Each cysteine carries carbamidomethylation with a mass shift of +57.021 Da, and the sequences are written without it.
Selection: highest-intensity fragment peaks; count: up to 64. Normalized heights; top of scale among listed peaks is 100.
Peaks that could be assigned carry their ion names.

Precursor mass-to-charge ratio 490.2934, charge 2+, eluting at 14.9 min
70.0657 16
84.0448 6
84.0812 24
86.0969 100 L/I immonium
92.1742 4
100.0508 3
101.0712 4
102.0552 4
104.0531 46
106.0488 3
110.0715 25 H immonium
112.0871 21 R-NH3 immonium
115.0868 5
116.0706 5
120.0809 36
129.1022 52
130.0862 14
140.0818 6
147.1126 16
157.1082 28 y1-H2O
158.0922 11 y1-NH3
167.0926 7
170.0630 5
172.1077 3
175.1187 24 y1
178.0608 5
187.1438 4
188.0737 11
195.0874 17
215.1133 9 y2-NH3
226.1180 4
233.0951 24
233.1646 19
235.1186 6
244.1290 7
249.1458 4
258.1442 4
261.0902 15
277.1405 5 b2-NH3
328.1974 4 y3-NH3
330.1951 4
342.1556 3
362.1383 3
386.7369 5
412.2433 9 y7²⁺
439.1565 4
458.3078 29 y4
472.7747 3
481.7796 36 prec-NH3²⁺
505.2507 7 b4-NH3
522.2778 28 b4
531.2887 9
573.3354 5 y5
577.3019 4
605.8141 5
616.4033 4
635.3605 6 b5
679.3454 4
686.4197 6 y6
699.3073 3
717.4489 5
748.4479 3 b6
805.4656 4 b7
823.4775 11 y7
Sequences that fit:
  RHLDIIGR [99%]
Modified residues: none
Precursor mass error: -0.1 ppm
Cleavages seen: 7 of 7
Order taken from the database: none

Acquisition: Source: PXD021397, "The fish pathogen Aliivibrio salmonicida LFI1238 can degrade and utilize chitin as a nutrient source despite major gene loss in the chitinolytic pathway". Sample organism: Aliivibrio salmonicida LFI1238. The sample: strain: LFI1238; medium: minimal medium with 1% beta-chitin as sole carbon source; time: mid-exponential phase. The enzyme used for digestion was trypsin. Measured on Q Exactive (HCD).